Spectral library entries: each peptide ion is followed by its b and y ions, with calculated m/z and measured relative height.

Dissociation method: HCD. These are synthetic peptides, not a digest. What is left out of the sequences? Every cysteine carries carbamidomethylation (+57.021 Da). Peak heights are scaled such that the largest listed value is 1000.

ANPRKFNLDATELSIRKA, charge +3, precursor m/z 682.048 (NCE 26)
	186.087[362] [b2]
	218.150[101] [y2]
	344.229[87] [y6++]
	374.251[159] [y3]
	414.727[58] [b7++]
	459.274[275] [y8++]
	471.269[130] [b8++]
	487.335[232] [y4]
	494.793[420] [y9++]
	528.783[956] [b9++]
	552.306[116] [y10++]
	564.301[449] [b10++]
	567.336[58] [b5]
	574.367[1000] [y5]
	608.848[116] [y11++]
	614.825[348] [b11++]
	665.870[101] [y12++]
	679.347[841] [b12++]
	687.451[971] [y6]
	735.889[464] [b13++]
	779.405[145] [b14++]
	803.452[72] [y14++]
	816.494[768] [y7]
	828.448[72] [b7]
	913.997[145] [b16++]
	917.541[638] [y8]
	930.029[290] [y16++]
	988.579[406] [y9]
	1056.558[203] [b9]
	1103.605[290] [y10]
	1127.596[72] [b10]

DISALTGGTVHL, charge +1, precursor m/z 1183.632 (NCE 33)
	229.118[100] [b2]
	269.161[1000] [y2]
	316.150[50] [b3]
	368.229[200] [y3]
	387.187[260] [b4]
	469.277[100] [y4]
	500.271[200] [b5]
	526.298[160] [y5]
	583.320[380] [y6]
	601.319[160] [b6]
	658.341[40] [b7]
	684.367[330] [y7]
	715.362[70] [b8]
	797.452[110] [y8]
	816.410[90] [b9]
	868.489[80] [y9]
	915.478[20] [b10]
	955.521[100] [y10]
	1052.537[240] [b11]
	1068.605[70] [y11]

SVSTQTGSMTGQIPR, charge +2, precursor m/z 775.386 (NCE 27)
	175.119[30] [y1]
	187.108[240] [b2]
	272.172[670] [y2]
	274.140[110] [b3]
	375.187[40] [b4]
	385.256[160] [y3]
	503.246[40] [b5]
	513.314[50] [y4]
	570.336[240] [y5]
	588.296[100] [y11++]
	604.294[80] [b6]
	638.819[70] [y12++]
	671.383[340] [y6]
	682.335[60] [y13++]
	802.424[240] [y7]
	889.456[250] [y8]
	946.477[840] [y9]
	1047.525[1000] [y10]
	1165.515[20] [b12]
	1175.584[270] [y11]
	1276.631[80] [y12]
	1278.599[40] [b13]
	1363.663[180] [y13]

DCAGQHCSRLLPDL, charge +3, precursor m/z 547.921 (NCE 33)
	132.102[1000] [y1]
	247.129[80] [y2]
	276.065[490] [b2]
	344.182[810] [y3]
	347.102[70] [b3]
	404.123[40] [b4]
	457.266[60] [y4]
	536.706[500] [b9++]
	555.790[220] [y9++]
	593.248[570] [b10++]
	648.330[120] [y11++]
	649.790[470] [b11++]
	669.241[60] [b6]
	683.848[380] [y12++]
	698.316[120] [b12++]
	755.830[360] [b13++]
	813.483[80] [y7]
	973.514[110] [y8]
	1110.572[50] [y9]

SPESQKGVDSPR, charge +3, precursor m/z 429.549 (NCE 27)
	175.119[489] [y1]
	185.092[444] [b2]
	272.172[222] [y2]
	314.135[133] [b3]
	359.204[333] [y3]
	379.711[222] [y7++]
	443.741[133] [y8++]
	474.231[422] [y4]
	487.257[867] [y9++]
	551.778[1000] [y10++]
	600.304[622] [y11++]
	630.321[467] [y6]
	758.416[156] [y7]

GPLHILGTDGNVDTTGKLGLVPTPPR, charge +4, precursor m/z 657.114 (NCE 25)
	175.119[10] [y1]
	284.166[590] [y5++]
	333.700[20] [y6++]
	369.224[160] [y3]
	405.224[20] [b4]
	452.748[20] [b9++]
	470.272[50] [y4]
	518.309[60] [b5]
	538.280[160] [b11++]
	567.325[1000] [y5]
	567.853[40] [y11++]
	587.814[180] [b12++]
	616.327[60] [b19+++]
	618.377[100] [y12++]
	631.393[90] [b6]
	645.328[90] [b13++]
	654.021[40] [b20+++]
	666.393[50] [y6]
	668.901[220] [y13++]
	687.044[40] [b21+++]
	726.414[900] [y14++]
	775.949[100] [y15++]
	789.462[20] [b8]
	832.970[40] [y16++]
	836.499[50] [y8]
	861.481[20] [y17++]
	904.489[40] [b9]
	923.987[230] [b19++]
	949.583[20] [y9]
	961.510[50] [b10]
	980.529[700] [b20++]
	1030.063[400] [b21++]
	1075.553[150] [b11]
	1174.621[20] [b12]
	1289.648[20] [b13]

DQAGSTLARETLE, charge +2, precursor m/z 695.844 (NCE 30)
	148.060[260] [y1]
	244.093[1000] [b2]
	261.145[200] [y2]
	315.130[260] [b3]
	372.151[50] [b4]
	459.183[30] [b5]
	515.252[40] [b10++]
	565.775[50] [b11++]
	574.301[20] [y11++]
	638.331[40] [y12++]
	647.336[170] [y5]
	673.315[30] [b7]
	718.373[320] [y6]
	831.457[250] [y7]
	900.453[40] [b9]
	932.505[260] [y8]
	1019.537[220] [y9]
	1029.496[60] [b10]
	1076.558[550] [y10]
	1130.544[160] [b11]
	1147.595[560] [y11]
	1243.628[30] [b12]

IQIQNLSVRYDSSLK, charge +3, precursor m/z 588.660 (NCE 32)
	147.113[160] [y1]
	242.150[450] [b2]
	260.197[60] [y2]
	347.229[20] [y3]
	355.234[30] [b3]
	434.261[150] [y4]
	434.730[10] [y7++]
	484.264[20] [y8++]
	527.780[60] [y9++]
	549.288[10] [y5]
	584.322[40] [y10++]
	641.344[190] [y11++]
	705.373[360] [y12++]
	712.351[20] [y6]
	761.915[1000] [y13++]
	825.944[210] [y14++]
	868.452[30] [y7]
	967.521[10] [y8]
	1054.553[70] [y9]
	1167.637[30] [y10]
	1281.680[80] [y11]

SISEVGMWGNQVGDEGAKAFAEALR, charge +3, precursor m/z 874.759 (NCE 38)
	175.119[430] [y1]
	201.123[700] [b2]
	288.155[230] [b3]
	288.203[110] [y2]
	359.240[390] [y3]
	417.198[80] [b4]
	488.283[150] [y4]
	559.320[320] [y5]
	573.288[50] [b6]
	581.814[80] [y11++]
	667.839[90] [y13++]
	706.388[380] [y6]
	717.373[90] [y14++]
	777.425[630] [y7]
	866.934[60] [y17++]
	905.520[290] [y8]
	959.974[60] [y18++]
	976.557[100] [y9]
	1033.579[510] [y10]
	1162.621[420] [y11]
	1277.648[130] [y12]
	1334.670[1000] [y13]
	1433.738[310] [y14]
	1561.797[40] [y15]
	1732.861[50] [y17]